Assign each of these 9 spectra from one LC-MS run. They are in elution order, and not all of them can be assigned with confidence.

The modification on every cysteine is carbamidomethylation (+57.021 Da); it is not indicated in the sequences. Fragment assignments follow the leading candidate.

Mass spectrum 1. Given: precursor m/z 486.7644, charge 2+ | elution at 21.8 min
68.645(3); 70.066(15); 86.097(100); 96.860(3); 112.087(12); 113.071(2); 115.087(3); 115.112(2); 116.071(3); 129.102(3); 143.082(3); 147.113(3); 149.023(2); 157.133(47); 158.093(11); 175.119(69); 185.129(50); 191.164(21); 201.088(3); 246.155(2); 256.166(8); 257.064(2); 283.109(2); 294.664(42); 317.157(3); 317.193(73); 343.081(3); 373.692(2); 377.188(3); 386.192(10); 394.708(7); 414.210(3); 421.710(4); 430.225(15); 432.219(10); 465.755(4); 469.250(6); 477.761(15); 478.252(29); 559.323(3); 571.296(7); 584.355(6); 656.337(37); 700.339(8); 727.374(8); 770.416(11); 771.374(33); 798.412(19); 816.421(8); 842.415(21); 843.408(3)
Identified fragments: y1 +R (175.119) | y2 +A (246.155) | y3 +A (317.193) | y4 +D (432.219) | y5(2+) +R (294.664) | y7(2+) +AE (394.708) | y8(2+) +A (430.225) | b2 +LA (185.129) | b3 +A (256.166) | b6 +ERD (656.337) | b7 +A (727.374) | b8 +A (798.412) | y1-17 (158.093) | y4-18 (414.210) | y5-17 (571.296) | y6-17 (700.339) | y7-17 (771.374) | y7-17(2+) (386.192) | y8-17 (842.415) | y8-17(2+) (421.710) | a2 (157.133) | a8 (770.416) | parent-18(2+) (477.761) | parent-17(2+) (478.252) | internal AA-28 (115.087) | internal AA (143.082) | internal AE (201.088) | L/I immonium (86.097) | R-17 immonium (112.087)
Peptide matches:
#1 LAAERDAAR (prob. 99%)
Molecular formula: C39H69N15O14
Source protein: Probable ATP-binding component of ABC transporter (PA4222, Q9HWG7)
Protein positions: 184-192

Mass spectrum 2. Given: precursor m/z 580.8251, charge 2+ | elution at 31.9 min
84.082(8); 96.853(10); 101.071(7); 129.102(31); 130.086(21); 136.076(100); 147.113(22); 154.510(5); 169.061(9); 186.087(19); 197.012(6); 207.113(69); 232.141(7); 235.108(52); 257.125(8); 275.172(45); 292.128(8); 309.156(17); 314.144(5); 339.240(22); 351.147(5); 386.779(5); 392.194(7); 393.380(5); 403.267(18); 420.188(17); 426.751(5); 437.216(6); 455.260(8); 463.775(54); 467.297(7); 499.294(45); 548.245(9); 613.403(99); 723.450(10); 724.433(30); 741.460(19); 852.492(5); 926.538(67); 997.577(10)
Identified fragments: y1 +K (147.113) | y3 +GA (275.172) | y4 +K (403.267) | y6 +PL (613.403) | y7 +Q (741.460) | y9 +GQ (926.538) | y9(2+) (463.775) | y10 +A (997.577) | y10(2+) (499.294) | b2 +YA (235.108) | b3 +G (292.128) | b4 +Q (420.188) | b5 +Q (548.245) | y1-18 (129.102) | y1-17 (130.086) | y7-17 (724.433) | y8-17 (852.492) | y8-17(2+) (426.751) | y9-17(2+) (455.260) | a2 (207.113) | a4 (392.194) | internal GQ (186.087) | internal QQ (257.125) | internal GQQ (314.144) | internal PLK (339.240) | internal QPLK (467.297) | K-17 immonium (84.082) | Q immonium (101.071) | Y immonium (136.076)
Peptide matches:
#1 YAGQQPLKGAK (prob. 99%)
Molecular formula: C52H85N15O15
Source protein: Adenosylhomocysteinase (ahcY, Q9I685)
Protein positions: 45-55

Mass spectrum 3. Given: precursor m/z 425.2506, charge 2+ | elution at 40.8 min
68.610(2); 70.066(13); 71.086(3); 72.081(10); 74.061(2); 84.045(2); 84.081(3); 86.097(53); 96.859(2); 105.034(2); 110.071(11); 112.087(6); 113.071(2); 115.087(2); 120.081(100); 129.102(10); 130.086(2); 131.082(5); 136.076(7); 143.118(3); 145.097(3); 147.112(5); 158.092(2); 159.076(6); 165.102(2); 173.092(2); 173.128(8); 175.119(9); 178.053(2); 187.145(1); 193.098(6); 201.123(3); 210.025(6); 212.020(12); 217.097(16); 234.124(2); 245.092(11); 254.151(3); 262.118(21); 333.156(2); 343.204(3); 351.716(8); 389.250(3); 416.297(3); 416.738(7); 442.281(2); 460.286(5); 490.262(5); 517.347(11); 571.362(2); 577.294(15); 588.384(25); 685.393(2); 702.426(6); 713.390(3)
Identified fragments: y1 +K (147.112) | y3 +LR (416.297) | y4 +T (517.347) | y5 +A (588.384) | y6 +N (702.426) | y6(2+) (351.716) | b2 +FN (262.118) | b3 +A (333.156) | y1-18 (129.102) | y1-17 (130.086) | y5-17 (571.362) | y6-17 (685.393) | y6-17(2+) (343.204) | b2-17 (245.092) | a2 (234.124) | parent-17(2+) (416.738) | internal AT-28 (145.097) | internal AT (173.092) | T immonium (74.061) | K-17 immonium (84.081) | L/I immonium (86.097) | R-17 immonium (112.087) | F immonium (120.081)
Peptide matches:
#1 FNATLRK (prob. 99%)
Molecular formula: C38H64N12O10
Source protein: Phenylalanine--tRNA ligase beta subunit (pheT, Q9I0A4)
Protein positions: 786-792

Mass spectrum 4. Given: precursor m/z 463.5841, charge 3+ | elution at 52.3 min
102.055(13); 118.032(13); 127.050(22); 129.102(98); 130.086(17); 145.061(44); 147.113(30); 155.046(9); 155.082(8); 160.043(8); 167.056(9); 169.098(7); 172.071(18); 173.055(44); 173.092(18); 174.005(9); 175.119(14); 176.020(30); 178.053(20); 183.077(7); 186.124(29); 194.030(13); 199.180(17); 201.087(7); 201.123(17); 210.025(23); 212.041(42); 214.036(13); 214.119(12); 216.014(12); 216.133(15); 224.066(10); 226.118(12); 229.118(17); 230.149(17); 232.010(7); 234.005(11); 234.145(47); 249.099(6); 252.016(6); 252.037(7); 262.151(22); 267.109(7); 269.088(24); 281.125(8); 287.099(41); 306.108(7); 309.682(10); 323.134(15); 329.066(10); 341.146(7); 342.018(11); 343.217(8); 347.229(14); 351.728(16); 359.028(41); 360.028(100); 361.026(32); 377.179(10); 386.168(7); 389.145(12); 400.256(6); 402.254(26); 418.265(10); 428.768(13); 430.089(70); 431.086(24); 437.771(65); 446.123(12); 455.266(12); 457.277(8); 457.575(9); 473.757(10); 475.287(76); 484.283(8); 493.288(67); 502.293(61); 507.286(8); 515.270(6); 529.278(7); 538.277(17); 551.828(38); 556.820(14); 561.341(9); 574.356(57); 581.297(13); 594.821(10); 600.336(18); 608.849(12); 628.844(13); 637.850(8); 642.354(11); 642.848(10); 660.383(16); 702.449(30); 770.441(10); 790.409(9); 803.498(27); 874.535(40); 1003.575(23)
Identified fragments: y1 +K (147.113) | y2 +S (234.145) | y3 +L (347.229) | y4 +A (418.265) | y5 +G (475.287) | y6 +V (574.356) | y7 +K (702.449) | y7(2+) (351.728) | y8 +T (803.498) | y8(2+) (402.254) | y9 +A (874.535) | y9(2+) (437.771) | y10 +E (1003.575) | y10(2+) (502.293) | y11(2+) +V (551.828) | y12(2+) +N (608.849) | b2 +DG (173.055) | b3 +N (287.099) | b4 +V (386.168) | y1-18 (129.102) | y1-17 (130.086) | y2-18 (216.133) | y4-18 (400.256) | y4-17(2+) (201.123) | y5-18 (457.277) | y7-17(2+) (343.217) | y9-18(2+) (428.768) | y10-18(2+) (493.288) | y12-17(2+) (600.336) | y13-17(2+) (628.844) | b2-18 (155.046) | b3-18 (269.088) | a2 (145.061) | internal AT-18 (155.082) | internal GN (172.071) | internal AT (173.092) | internal EA-18 (183.077) | internal NV-28 (186.124) | internal EA (201.087) | internal NV (214.119) | internal VE (229.118) | internal TK (230.149) | E immonium (102.055)
Peptide matches:
#1 DGNVEATKVGALSK (prob. 99%)
Molecular formula: C58H101N17O22
Source protein: Thioredoxin (trxA, Q9X2T1)
Protein positions: 84-97

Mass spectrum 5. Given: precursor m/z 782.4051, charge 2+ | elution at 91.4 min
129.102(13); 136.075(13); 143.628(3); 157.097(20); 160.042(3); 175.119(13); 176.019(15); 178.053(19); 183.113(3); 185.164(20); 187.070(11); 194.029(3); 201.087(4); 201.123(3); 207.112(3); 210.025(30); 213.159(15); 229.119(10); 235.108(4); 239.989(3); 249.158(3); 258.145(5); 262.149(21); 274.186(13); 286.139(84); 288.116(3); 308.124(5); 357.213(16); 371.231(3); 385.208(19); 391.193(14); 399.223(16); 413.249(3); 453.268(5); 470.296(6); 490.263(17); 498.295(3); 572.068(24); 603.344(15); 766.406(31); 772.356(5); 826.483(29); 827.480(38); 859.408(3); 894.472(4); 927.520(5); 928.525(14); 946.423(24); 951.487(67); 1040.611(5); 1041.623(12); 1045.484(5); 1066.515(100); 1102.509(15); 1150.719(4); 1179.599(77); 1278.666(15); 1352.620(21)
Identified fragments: y1 +R (175.119) | y2 +S (262.149) | y3 +E (391.193) | y4 +V (490.263) | y5 +I (603.344) | y6 +Y (766.406) | y7 +Q (894.472) | y8 +G (951.487) | y9 +D (1066.515) | y10 +L (1179.599) | y11 +V (1278.666) | b2 +VG (157.097) | b3 +E (286.139) | b4 +V (385.208) | b5 +L (498.295) | a2 (129.102) | a3 (258.145) | a4 (357.213) | a5 (470.296) | internal VL-28 (185.164) | internal GE (187.070) | internal EV-28 (201.123) | internal VL (213.159) | internal EV (229.119) | internal GEVL (399.223) | Y immonium (136.075)
Peptide matches:
#1 VGEVLDGQYIVESR (prob. 99%)
Molecular formula: C68H110N18O24
Source protein: NAD kinase (nadK, Q9HZC0)
Protein positions: 112-125

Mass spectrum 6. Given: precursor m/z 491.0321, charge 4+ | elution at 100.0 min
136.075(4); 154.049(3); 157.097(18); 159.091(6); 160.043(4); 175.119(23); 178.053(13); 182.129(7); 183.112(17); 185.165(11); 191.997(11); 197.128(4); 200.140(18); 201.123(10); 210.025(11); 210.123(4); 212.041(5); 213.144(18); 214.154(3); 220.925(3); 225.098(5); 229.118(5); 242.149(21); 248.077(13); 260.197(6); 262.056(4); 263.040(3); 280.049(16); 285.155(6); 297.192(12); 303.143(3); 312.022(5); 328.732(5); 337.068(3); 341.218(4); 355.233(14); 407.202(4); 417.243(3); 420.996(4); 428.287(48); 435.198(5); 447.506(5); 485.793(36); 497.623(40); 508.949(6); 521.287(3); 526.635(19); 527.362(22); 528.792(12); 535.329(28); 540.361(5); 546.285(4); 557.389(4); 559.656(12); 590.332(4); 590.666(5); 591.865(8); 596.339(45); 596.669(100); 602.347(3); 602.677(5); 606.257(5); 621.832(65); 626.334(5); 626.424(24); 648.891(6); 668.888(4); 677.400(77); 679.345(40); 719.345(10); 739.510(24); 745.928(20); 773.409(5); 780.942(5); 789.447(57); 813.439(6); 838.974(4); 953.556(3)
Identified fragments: y1 +R (175.119) | y4 +LIR (557.389) | y5(2+) +V (328.732) | y8(2+) +ANE (485.793) | y9(2+) +V (535.329) | y10(2+) +L (591.865) | y11(2+) +N (648.891) | y12(2+) +G (677.400) | y13(2+) +H (745.928) | y13(3+) (497.623) | y14(2+) +S (789.447) | y14(3+) (526.635) | y15(2+) +V (838.974) | y15(3+) (559.656) | y16(3+) +Q (602.347) | b2 +GV (157.097) | b3 +Q (285.155) | b17(3+) (596.339) | y4-17 (540.361) | y8-17 (953.556) | y12-17(2+) (668.888) | y16(3+)+i (602.677)
Peptide matches:
#1 GVQVSHGNLVANEVLIRR (prob. 99%)
Molecular formula: C84H145N29O25
Source protein: PvdL (pvdL, Q9I157)
Protein positions: 184-201

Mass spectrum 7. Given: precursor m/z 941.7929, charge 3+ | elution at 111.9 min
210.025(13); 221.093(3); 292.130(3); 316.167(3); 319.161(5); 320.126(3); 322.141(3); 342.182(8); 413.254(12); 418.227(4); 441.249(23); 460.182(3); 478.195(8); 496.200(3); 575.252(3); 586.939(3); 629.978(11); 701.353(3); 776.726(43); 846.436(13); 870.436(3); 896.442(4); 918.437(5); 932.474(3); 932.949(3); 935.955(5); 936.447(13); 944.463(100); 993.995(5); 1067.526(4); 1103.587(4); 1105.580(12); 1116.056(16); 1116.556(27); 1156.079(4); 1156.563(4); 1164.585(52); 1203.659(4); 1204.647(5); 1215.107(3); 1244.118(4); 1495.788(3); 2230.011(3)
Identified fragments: y17(2+) (944.463) | y18(2+) +V (993.995) | y19(2+) +F (1067.526) | y20(2+) +P (1116.056) | y21(2+) +P (1164.585) | y22(2+) +T (1215.107) | b5 (496.200) | b9 (936.447) | y17-17(2+) (935.955) | y21-17(2+) (1156.079) | b3-18 (320.126) | b5-18 (478.195) | b6-18 (575.252) | b9-18 (918.437) | internal YG (221.093) | internal YGT (322.141) | internal PPF (342.182) | internal PPFV (441.249) | y20(2+)+i (1116.556)
Peptide matches:
#1 SSYGTPPFVPPGPSPYVGPGMQEYRR (prob. 60%)

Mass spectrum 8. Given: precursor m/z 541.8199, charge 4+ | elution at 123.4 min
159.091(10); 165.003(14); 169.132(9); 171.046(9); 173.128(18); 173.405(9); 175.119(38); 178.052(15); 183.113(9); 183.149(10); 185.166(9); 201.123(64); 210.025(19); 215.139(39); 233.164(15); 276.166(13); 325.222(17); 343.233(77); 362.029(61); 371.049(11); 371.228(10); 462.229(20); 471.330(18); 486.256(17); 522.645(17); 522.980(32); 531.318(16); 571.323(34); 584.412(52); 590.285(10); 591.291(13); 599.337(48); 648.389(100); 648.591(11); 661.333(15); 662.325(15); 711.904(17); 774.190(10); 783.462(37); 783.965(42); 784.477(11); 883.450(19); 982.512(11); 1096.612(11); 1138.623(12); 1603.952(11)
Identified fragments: y3 +PVK (343.233) | y4 +K (471.330) | y5 +I (584.412) | y14(2+) (783.462) | y14(3+) (522.645) | b4 (486.256) | b5 +I (599.337) | y3-18 (325.222) | a2 (201.123) | internal LKE (371.228) | y14(3+)+i (522.980) | y14(2+)+i (783.965)
Peptide matches:
#1 DLKEIPDNIKSDLVIKPVK (prob. 90%)
Molecular formula: C98H170N24O30

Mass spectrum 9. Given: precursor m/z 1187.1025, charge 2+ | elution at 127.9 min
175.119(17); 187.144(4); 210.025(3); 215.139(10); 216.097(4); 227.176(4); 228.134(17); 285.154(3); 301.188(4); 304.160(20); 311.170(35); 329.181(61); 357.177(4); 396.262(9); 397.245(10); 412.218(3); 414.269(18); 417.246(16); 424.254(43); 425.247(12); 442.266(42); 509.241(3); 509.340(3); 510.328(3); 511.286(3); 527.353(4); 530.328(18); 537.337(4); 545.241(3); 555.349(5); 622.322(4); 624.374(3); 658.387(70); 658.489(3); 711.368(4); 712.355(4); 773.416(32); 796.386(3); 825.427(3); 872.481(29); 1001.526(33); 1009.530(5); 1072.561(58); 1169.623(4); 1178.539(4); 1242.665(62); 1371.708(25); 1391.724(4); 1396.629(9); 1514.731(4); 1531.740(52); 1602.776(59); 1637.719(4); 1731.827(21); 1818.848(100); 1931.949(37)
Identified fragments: y1 +R (175.119) | y2 +E (304.160) | y3 +I (417.246) | y4 +L (530.328) | y6 +GA (658.387) | y7 +D (773.416) | y8 +V (872.481) | y9 +E (1001.526) | y10 +A (1072.561) | y12 +GL (1242.665) | y13 +E (1371.708) | y14 +C (1531.740) | y15 +A (1602.776) | y16 +E (1731.827) | y17 +S (1818.848) | y18 +I (1931.949) | b2 +LN (228.134) | b3 +T (329.181) | b4 +I (442.266) | b5 +I (555.349) | b3-18 (311.170) | b4-18 (424.254) | b5-18 (537.337) | b6-18 (624.374) | b8-17 (825.427) | a3 (301.188) | a4 (414.269) | a5 (527.353) | internal TI-28 (187.144) | internal TI (215.139) | internal NT (216.097) | internal II (227.176) | internal DGAL (357.177)
Peptide matches:
#1 LNTIISEACEGLAEVDGALIER (prob. 99%)
Molecular formula: C100H169N27O37S
Source protein: Ribonucleoside-diphosphate reductase (nrdA, Q9I4I1)
Protein positions: 165-186

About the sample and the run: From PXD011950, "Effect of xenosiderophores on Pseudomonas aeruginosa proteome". Sampled organism(s): Pseudomonas aeruginosa PAO1. Sample conditions: strain: PAO1; material: cell lysate; medium: iron-starvation medium. Peptides were generated by digestion with trypsin. Instrument of acquisition: Q Exactive.